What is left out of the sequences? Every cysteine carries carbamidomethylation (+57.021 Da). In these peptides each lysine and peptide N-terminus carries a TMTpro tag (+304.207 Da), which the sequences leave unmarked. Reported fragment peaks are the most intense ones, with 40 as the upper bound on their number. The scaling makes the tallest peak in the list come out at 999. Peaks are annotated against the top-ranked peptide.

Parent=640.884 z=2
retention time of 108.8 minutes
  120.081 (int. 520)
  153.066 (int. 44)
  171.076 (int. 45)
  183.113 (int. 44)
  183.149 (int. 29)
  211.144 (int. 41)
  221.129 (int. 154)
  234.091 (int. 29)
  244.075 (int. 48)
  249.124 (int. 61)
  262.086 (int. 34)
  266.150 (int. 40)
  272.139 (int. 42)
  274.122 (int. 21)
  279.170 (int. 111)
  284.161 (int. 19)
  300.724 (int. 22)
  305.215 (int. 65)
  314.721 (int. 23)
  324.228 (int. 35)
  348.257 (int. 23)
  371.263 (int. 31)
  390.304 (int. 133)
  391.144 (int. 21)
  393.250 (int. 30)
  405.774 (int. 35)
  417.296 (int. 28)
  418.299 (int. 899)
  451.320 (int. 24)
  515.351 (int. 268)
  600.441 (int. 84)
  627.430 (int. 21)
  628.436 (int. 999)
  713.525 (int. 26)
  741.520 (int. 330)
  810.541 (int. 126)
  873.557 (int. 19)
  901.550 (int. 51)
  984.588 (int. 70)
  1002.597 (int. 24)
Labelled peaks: 279.17: y2 +FL, 418.30: b1 +I, 515.35: b2 +P, 628.44: b3 +I, 741.52: b4 +L, 901.55: b5 +C, 1002.60: b6 +T, 984.59: b6-H2O, 390.30: a1, 600.44: a3, 713.53: a4, 873.56: a5, 183.15: int PI-CO, 211.14: int PI, 221.13: int TF-CO, 234.09: int CT-CO, 244.08: int CT-H2O, 249.12: int TF, 262.09: int CT, 274.12: int LC, 324.23: int PIL, 120.08: imm. F, 305.22: tag ion
Leading candidate: IPILCTFL
Reliability: firm
Modified residues: only the fixed ones
Elemental formula: C55[13C]7H102N10[15N]2O14S
Matched intensity: 87%
Cleavages seen: 6 of 7
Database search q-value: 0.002
From protein: Neurochondrin (Ncdn, O35095)
Location: 130-137
Protein's organism: Rattus norvegicus
Neutral mass: 1279.753 Da
Termini: one end was not made by the enzyme
Residues the ladder does not order: F7-L8

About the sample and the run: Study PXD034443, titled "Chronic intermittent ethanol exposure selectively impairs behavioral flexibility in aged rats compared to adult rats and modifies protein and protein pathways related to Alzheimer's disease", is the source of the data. Organism of origin: Rattus norvegicus. Recorded for this sample: material: hippocampus; time: young adult (8 weeks old at start); tmt mix: ethanol gavage and water gavage rats; fraction: 2. Protein digestion was performed with trypsin. Note that the instrument was Q Exactive HF.